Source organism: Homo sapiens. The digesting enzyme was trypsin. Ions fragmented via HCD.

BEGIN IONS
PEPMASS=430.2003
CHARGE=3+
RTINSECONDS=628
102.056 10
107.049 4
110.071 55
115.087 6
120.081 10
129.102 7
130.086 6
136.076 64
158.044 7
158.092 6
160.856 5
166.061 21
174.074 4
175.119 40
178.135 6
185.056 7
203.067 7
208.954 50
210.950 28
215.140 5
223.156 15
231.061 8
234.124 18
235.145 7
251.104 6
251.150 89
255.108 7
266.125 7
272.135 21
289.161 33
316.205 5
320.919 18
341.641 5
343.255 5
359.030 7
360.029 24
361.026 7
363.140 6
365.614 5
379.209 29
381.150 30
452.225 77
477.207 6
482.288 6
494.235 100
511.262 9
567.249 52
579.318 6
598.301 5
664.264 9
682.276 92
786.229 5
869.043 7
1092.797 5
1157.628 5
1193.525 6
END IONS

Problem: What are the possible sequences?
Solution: LHQDIN(deam)DYNR
Confidence: very likely
Other possibilities: none

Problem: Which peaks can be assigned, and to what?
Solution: 110.07 (H immonium); 136.08 (Y immonium); 158.09 (y1-NH3); 175.12 (y1); 203.07 (internal N(deam)D-CO); 223.16 (a2); 231.06 (internal N(deam)D); 251.15 (b2); 266.13 (internal HQ); 272.14 (y2-NH3); 289.16 (y2); 341.64 (y5++); 379.21 (b3); 381.15 (internal HQD); 452.23 (y3); 477.21 (b4-NH3); 494.24 (b4); 567.25 (y4); 664.26 (y5-H2O); 682.28 (y5)

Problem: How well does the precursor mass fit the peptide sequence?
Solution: From the calculated m/z, 430.2021, an error of -4.1 ppm follows.